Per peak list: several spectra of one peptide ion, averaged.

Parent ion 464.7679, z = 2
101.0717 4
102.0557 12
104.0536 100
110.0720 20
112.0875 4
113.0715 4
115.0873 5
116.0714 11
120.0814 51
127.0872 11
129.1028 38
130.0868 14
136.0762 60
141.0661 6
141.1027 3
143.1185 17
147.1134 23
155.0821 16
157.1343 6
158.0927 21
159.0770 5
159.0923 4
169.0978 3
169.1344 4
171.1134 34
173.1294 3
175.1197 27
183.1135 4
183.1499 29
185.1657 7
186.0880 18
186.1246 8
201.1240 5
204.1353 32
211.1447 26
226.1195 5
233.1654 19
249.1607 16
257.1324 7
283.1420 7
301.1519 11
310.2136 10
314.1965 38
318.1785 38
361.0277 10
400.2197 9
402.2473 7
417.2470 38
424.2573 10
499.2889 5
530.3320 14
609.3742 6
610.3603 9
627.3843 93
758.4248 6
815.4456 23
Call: IGMPIVNGK
Posterior probability: 0.99
Other contenders: -
Modifications: none; Calculated monoisotopic mass: 927.5212 Da; Bonds covered: 8 of 8; Organism: Escherichia coli; Order taken from the database: none
Annotation: 147.1134 y1 | 204.1353 y2 | 318.1785 y3 | 417.2470 y4 | 530.3320 y5 | 627.3843 y6 | 314.1965 y6 2+ | 758.4248 y7 | 815.4456 y8 | 171.1134 b2 | 129.1028 y1-H2O | 130.0868 y1-NH3 | 186.1246 y2-H2O | 301.1519 y3-NH3 | 400.2197 y4-NH3 | 610.3603 y6-NH3 | 143.1185 a2 | 183.1499 int PI-CO | 211.1447 int PI | 310.2136 int PIV | 424.2573 int PIVN | 104.0536 immonium M

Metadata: The biological source of the sample is Escherichia coli. Fragmented using HCD.